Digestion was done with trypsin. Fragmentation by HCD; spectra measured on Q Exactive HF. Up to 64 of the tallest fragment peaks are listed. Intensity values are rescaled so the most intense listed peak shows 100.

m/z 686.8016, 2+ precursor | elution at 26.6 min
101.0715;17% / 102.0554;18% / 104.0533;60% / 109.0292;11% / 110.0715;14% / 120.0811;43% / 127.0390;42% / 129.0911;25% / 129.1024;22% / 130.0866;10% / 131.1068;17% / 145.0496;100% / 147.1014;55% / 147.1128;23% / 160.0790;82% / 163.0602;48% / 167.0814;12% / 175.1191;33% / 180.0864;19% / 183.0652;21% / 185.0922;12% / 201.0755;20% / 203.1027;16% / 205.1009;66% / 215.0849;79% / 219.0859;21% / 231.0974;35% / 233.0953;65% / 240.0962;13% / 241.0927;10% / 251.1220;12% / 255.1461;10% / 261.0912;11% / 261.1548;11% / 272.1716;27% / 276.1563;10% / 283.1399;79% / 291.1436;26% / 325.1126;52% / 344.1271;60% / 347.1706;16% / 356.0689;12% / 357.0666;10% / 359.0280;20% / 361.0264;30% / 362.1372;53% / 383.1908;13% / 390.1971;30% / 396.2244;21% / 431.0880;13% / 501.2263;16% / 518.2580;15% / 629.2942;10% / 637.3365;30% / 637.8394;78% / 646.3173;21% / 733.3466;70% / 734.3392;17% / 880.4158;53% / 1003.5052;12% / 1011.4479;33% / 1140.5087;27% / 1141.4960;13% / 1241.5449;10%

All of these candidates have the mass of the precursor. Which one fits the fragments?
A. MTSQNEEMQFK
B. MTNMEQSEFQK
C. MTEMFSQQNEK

Chosen: C (MTEMFSQQNEK). Tally of matched b and y ions: 4 for A, 4 for B and 12 for C.

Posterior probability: 99%
Identified fragments: 215.08: b2-H2O; 733.35: y6; 205.10: a2; 233.10: b2; 344.13: b3-H2O; 104.05: M immonium; 880.42: y7; 362.14: b3; 120.08: F immonium; 1011.45: y8; 390.20: y3; 1140.51: y9; 147.11: y1; 129.10: y1-H2O; 646.32: y5; 102.06: E immonium; 101.07: Q immonium; 501.23: y4-NH3; 518.26: y4; 130.09: y1-NH3; 1241.54: y10; 629.29: y5-NH3; 276.16: y2